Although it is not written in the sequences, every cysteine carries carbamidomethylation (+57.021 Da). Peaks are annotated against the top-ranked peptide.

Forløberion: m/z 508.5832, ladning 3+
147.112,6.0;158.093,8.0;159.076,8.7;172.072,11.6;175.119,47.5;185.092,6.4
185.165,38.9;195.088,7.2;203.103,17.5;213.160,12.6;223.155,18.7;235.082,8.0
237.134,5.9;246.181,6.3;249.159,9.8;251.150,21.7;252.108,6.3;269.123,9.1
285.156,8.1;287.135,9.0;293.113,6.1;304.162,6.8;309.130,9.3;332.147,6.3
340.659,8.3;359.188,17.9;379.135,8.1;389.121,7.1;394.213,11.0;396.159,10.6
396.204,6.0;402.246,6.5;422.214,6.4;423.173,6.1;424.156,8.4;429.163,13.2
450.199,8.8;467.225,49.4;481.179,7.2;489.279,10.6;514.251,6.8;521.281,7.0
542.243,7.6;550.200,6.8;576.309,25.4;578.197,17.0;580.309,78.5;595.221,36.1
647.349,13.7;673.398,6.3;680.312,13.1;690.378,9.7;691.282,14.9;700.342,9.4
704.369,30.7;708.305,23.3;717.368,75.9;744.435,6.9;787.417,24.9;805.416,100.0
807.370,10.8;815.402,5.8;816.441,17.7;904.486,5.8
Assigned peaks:
175.119,y1 +R
304.162,y2 +E
467.225,y3 +Y
580.309,y4 +L
717.368,y5 +H
359.188,y5^2
816.441,y6 +V
424.156,b4
481.179,b5 +G
595.221,b6 +N
708.305,b7 +I
807.370,b8 +V
158.093,y1-17
287.135,y2-17
450.199,y3-17
700.342,y5-17
578.197,b6-17
691.282,b7-17
680.312,a7
172.072,internal GN
185.165,internal IV-28
195.088,internal HG
213.160,internal IV
223.155,internal HL-28
237.134,internal VH
251.150,internal HL
252.108,internal NH
285.156,internal GNI
293.113,internal YE
309.130,internal NHG
422.214,internal HGNI
423.173,internal NHGN
Matches:
  GDNHGNIVHLYER 99%
Formula: C65H98N22O21
Theoretical neutral mass: 1522.7277 Da
Mass error: +0.1 ppm
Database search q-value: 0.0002
Protein match: Pyruvate carboxylase (MMYC01_202948, A0A175WCZ7)
Location: 254-266
Taxon: Madurella mycetomatis

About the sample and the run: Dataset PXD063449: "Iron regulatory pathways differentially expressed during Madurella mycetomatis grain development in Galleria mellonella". This sample is of Madurella mycetomatis origin. Recorded for this sample: strain: MM55; material: mycelia; treatment: iron limitation; time: 7 days; medium: iron-deplete yeast nitrogen base with glucose and glutamine, pH 6.5; extract: SDS lysate, FASP tryptic digest. Protease used: trypsin. Precursors were fragmented using HCD; instrument: Q Exactive.